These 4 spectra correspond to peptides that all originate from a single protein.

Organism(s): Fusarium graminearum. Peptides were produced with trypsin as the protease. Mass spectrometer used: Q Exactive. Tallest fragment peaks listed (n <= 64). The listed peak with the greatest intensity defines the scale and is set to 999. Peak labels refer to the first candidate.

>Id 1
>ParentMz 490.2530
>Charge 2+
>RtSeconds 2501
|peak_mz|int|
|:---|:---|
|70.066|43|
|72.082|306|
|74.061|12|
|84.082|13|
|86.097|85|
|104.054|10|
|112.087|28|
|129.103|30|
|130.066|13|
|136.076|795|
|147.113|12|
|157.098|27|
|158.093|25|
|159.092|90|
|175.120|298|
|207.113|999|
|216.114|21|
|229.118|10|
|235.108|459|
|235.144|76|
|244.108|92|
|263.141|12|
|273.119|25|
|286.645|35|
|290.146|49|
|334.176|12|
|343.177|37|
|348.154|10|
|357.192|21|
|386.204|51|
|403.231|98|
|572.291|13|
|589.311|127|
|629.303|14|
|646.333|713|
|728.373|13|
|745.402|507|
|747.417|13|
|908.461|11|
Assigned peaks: Imm-V at 72.082 | Imm-L/I at 86.097 | Imm-R-NH3 at 112.087 | VG-CO internal at 129.103 | Imm-Y at 136.076 | VG internal at 157.098 | y1-NH3 at 158.093 | Imm-W at 159.092 | y1 at 175.120 | a2 at 207.113 | GW-CO internal at 216.114 | LD internal at 229.118 | b2 at 235.108 | YV-CO internal at 235.144 | GW internal at 244.108 | YV internal at 263.141 | y2-NH3 at 273.119 | y4-NH3++ at 286.645 | y2 at 290.146 | b3 at 334.176 | VGW internal at 343.177 | GWL internal at 357.192 | y3-NH3 at 386.204 | y3 at 403.231 | y4 at 589.311 | y5-NH3 at 629.303 | y5 at 646.333 | y6-NH3 at 728.373 | y6 at 745.402 | y7 at 908.461
Assignment: AYVGWLDR - 0.99

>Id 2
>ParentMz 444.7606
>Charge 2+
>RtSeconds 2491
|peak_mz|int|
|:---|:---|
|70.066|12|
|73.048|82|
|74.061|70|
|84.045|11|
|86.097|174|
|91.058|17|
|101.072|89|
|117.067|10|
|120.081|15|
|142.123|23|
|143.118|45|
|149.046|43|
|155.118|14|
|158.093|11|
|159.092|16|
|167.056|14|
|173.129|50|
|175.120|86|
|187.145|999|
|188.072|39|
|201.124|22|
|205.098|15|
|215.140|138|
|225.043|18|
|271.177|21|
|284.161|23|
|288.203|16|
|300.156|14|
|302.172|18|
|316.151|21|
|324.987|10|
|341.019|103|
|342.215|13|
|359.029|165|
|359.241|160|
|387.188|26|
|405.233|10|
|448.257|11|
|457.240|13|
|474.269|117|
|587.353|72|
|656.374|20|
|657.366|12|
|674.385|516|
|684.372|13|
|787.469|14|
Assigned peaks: a1 at 74.061 | Imm-L/I at 86.097 | y1-NH3 at 158.093 | LS-CO internal at 173.129 | y1 at 175.120 | a2 at 187.145 | LS internal at 201.124 | b2 at 215.140 | y2-NH3 at 271.177 | b3-H2O at 284.161 | y2 at 288.203 | LDA internal at 300.156 | b3 at 302.172 | SLD internal at 316.151 | y3-NH3 at 342.215 | y3 at 359.241 | SLDA internal at 387.188 | y4-NH3 at 457.240 | y4 at 474.269 | y5 at 587.353 | y6-H2O at 656.374 | y6 at 674.385 | y7 at 787.469
Assignment: TLSLDALR - 0.99

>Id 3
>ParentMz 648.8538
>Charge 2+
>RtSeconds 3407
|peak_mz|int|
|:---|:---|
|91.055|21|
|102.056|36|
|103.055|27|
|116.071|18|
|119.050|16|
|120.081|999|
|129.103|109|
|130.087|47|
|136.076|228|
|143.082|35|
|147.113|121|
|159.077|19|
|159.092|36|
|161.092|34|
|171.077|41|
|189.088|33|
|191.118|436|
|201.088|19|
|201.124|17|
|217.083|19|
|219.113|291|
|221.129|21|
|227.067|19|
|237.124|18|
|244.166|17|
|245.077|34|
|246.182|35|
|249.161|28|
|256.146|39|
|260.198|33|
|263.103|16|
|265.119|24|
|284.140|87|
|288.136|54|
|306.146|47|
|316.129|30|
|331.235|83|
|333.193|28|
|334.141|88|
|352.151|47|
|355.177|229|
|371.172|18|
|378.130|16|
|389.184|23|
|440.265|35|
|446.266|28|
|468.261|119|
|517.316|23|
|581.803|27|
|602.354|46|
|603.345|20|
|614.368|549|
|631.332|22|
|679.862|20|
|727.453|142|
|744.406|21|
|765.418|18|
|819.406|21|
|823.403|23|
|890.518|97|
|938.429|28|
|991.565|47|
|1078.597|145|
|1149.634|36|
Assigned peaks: Imm-F at 120.081 | y1-H2O at 129.103 | y1-NH3 at 130.087 | Imm-Y at 136.076 | y1 at 147.113 | AS internal at 159.077 | Imm-W at 159.092 | ST-CO internal at 161.092 | ST-H2O internal at 171.077 | ST internal at 189.088 | a2 at 191.118 | b2 at 219.113 | TY-CO internal at 237.124 | PW-CO internal at 256.146 | y2 at 260.198 | TY internal at 265.119 | PW internal at 284.140 | b3-H2O at 288.136 | b3 at 306.146 | y3 at 331.235 | STY-H2O internal at 334.141 | STY internal at 352.151 | PWA internal at 355.177 | b4-H2O at 389.184 | LPWA internal at 468.261 | y4 at 517.316 | y5 at 614.368 | y6 at 727.453 | y7 at 890.518 | y8 at 991.565 | y9 at 1078.597 | y10 at 1149.634
Assignment: FASTYLPWALK - 0.99

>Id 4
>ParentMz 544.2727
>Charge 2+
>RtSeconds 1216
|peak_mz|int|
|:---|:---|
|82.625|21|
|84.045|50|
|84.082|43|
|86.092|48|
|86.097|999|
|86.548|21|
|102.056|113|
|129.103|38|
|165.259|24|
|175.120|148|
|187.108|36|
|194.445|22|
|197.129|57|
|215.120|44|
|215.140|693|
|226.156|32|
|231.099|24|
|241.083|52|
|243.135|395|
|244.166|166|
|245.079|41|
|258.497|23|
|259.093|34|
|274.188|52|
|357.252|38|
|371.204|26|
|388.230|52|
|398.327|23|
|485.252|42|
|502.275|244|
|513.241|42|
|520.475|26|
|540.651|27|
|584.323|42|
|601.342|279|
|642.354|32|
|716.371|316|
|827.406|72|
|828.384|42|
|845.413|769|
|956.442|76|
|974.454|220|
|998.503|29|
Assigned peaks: Imm-E-H2O at 84.045 | Imm-L/I at 86.097 | Imm-E at 102.056 | y1 at 175.120 | a2 at 215.140 | EE-CO internal at 231.099 | EE-H2O internal at 241.083 | b2 at 243.135 | ED internal at 245.079 | EE internal at 259.093 | y2 at 274.188 | y3-NH3 at 371.204 | y3 at 388.230 | y4-NH3 at 485.252 | y4 at 502.275 | y5 at 601.342 | y6 at 716.371 | y7-H2O at 827.406 | y7-NH3 at 828.384 | y7 at 845.413 | y8-H2O at 956.442 | y8 at 974.454
Assignment: LEEDVNNVR - 0.99

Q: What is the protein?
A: 4-hydroxy-3-methoxy-5-polyprenylbenzoate decarboxylase (COQ4, A0A2H3GTG2, Gibberella zeae).

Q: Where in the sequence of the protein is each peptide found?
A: TLSLDALR (112-119), AYVGWLDR (129-136), FASTYLPWALK (216-226), LEEDVNNVR (243-251).

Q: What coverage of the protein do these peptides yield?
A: The sequence coverage is 36 of 284 residues, equal to 13%.